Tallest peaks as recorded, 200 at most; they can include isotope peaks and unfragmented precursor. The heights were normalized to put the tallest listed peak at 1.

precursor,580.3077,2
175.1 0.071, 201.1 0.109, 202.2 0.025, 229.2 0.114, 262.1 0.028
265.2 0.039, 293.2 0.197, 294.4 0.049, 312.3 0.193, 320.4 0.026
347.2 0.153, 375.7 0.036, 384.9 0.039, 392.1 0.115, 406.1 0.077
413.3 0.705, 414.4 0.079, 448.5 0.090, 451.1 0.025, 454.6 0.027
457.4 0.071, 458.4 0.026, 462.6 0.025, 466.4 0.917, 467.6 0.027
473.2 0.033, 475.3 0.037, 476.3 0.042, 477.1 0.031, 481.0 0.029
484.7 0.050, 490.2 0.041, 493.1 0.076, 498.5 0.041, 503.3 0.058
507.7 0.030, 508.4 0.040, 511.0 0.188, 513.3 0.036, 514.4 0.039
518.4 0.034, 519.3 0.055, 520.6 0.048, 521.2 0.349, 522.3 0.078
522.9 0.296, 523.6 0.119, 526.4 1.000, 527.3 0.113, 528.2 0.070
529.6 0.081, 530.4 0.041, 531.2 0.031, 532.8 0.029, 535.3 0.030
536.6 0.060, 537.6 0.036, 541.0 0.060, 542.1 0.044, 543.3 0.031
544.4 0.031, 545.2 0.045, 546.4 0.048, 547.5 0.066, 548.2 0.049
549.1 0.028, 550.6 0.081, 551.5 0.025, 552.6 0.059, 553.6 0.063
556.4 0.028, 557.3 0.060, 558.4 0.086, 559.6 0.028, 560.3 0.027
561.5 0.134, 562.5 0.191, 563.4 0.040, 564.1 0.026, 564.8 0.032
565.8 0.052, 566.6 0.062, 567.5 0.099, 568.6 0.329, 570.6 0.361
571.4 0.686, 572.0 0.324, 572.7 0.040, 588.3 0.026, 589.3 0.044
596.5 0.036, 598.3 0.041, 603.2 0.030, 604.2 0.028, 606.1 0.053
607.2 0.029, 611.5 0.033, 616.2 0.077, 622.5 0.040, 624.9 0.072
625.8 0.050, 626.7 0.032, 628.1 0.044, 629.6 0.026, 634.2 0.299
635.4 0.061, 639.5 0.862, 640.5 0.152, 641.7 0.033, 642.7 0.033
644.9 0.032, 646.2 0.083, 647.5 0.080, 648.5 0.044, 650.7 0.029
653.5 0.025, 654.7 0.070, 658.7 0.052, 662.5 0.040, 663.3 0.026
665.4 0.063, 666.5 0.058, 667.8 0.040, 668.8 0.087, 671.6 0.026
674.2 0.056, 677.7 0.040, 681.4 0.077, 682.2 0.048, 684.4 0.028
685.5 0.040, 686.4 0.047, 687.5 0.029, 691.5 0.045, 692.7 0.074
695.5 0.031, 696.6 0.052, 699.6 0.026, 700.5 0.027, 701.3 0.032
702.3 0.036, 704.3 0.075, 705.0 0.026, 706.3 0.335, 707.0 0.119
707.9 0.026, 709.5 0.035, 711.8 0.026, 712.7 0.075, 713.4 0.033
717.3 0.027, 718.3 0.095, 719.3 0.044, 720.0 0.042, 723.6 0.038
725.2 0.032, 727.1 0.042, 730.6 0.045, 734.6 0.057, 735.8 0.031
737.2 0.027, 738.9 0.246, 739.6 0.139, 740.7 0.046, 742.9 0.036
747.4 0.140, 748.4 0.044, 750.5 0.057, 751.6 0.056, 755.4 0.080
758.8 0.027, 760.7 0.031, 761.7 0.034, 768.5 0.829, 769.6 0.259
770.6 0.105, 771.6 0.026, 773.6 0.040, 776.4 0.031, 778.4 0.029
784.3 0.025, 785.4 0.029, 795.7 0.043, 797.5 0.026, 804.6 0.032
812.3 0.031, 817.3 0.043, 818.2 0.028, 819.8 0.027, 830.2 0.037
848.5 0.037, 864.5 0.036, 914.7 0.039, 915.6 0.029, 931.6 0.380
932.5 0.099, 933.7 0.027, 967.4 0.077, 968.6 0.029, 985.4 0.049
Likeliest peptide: DLYEIITHR [very high]
Calculated monoisotopic mass: 1158.6033 Da
Explained intensity: 45%
Bonds covered: 8 of 8
Fragment ions:
ion	m/z
y1	175.1
y2	312.3
y3	413.3
y4	526.4
y5	639.5
y6	768.5
y7	931.6
y7^2+	466.4
y8^2+	522.9
b2	229.2
b3	392.1
b4	521.2
b5	634.2
b6	747.4
b7	848.5
a2	201.1
precursor-18^2+	571.4
y3 M+1	414.4
b4 M+1	522.3
y4 M+1	527.3
b5 M+1	635.4
y5 M+1	640.5
b6 M+1	748.4
y6 M+1	769.6
y7 M+1	932.5

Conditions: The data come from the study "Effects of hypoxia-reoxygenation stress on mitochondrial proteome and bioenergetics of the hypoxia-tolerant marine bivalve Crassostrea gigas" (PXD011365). The sample was obtained from Magallana gigas. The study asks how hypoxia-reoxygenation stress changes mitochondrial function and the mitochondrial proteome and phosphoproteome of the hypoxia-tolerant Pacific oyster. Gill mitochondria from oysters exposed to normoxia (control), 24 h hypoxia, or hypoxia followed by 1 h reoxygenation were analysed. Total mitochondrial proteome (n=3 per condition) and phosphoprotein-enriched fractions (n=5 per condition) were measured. Recorded for this sample: material: gill mitochondria. The peptides come from proteins digested with trypsin. Dissociation method: CID. Low-resolution MS/MS; allow 0.5 m/z on fragment masses.